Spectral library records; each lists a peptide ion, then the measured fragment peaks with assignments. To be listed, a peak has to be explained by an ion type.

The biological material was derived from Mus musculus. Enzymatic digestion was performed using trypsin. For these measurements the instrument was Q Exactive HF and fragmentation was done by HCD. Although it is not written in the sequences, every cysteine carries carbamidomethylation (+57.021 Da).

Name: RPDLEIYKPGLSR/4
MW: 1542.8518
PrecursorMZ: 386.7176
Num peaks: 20
136.075 67 imm. Y
157.109 6 y(1)-18
158.092 11 y(1)-17
175.118 46 y(1)
245.123 3 y(2)-17
254.157 12 b(2)
262.151 3 y(2)
265.158 3 y(5)^2
329.207 3 y(6)^2
351.176 7 b(3)-18
358.207 4 y(3)-17
369.186 79 b(3)
414.245 4 y(4)-18
432.254 9 y(4)
482.270 23 b(4)
512.279 7 y(5)-17
529.307 100 y(5)
611.313 12 b(5)
657.404 12 y(6)
820.462 7 y(7)
Reliability: almost certain

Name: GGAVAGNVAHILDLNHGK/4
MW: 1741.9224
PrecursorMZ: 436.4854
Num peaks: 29
129.102 100 y(1)-18
130.086 49 y(1)-17
147.112 75 y(1)
158.092 33 a(3)
186.086 90 b(3)
186.122 11 y(2)-18
204.134 27 y(2)
242.148 8 AVA internal
243.107 31 AGN internal
257.159 31 a(4)
271.139 13 GNV internal
285.153 8 b(4)
308.171 8 VAH internal
322.187 75 AHI internal
323.182 7 y(3)-18
341.191 39 y(3)
422.213 10 NVAH internal
455.231 13 y(4)
523.787 14 y(9)^2
551.285 7 y(5)-17
568.316 14 y(5)
683.347 14 y(6)
694.371 11 y(13)^2
721.382 8 y(14)-17^2
796.425 56 y(7)
892.485 9 y(8)-17
909.509 29 y(8)
1046.567 27 y(9)
1117.609 11 y(10)
Reliability: almost certain